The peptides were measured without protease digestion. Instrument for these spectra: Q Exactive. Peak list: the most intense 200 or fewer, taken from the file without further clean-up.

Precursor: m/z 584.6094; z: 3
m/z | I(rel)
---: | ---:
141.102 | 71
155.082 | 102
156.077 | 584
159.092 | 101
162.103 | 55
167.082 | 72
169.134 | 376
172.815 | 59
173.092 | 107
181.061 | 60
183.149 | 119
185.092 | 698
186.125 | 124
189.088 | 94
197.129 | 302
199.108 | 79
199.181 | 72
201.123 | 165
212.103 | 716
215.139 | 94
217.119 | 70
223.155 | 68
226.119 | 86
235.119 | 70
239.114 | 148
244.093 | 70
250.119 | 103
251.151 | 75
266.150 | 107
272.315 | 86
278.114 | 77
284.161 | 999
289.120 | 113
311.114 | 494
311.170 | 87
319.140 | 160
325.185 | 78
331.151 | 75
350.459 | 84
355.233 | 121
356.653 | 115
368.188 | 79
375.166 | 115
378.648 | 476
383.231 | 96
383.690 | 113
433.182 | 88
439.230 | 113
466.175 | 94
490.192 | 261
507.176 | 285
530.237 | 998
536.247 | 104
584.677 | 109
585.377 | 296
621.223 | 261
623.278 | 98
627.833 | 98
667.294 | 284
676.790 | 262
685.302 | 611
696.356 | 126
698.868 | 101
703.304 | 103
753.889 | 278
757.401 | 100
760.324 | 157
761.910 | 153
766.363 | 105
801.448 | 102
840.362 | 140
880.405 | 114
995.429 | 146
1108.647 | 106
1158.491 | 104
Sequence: SPVVPNYDNVHPNYH
Chance of being right: 0.99
Molecular formula: C79H110N22O24 | Precursor mass error: +0.0 ppm | Backbone bonds with an ion: 12 of 14 | Protein's organism: Mus musculus | Measured neutral mass: 1750.806 Da | Residues the ladder does not order: S1-P2, P5-N6
Interpreted peaks:
156.077 y1
167.082 b2-H2O
169.134 internal PV-CO
185.092 b2
197.129 internal PV
212.103 internal PN
235.119 internal HP
250.119 internal NY-CO
266.150 b3-H2O
278.114 internal NY
284.161 b3
311.170 internal VPN
319.140 y2
355.233 a4
375.166 y6-NH3²⁺
383.231 b4
383.690 y6²⁺
433.182 y3
490.192 internal PNYD
530.237 y4
667.294 y5
676.790 y11-NH3²⁺
685.302 y11²⁺
703.304 internal PNYDNV
766.363 y6
880.405 y7
995.429 y8
1158.491 y9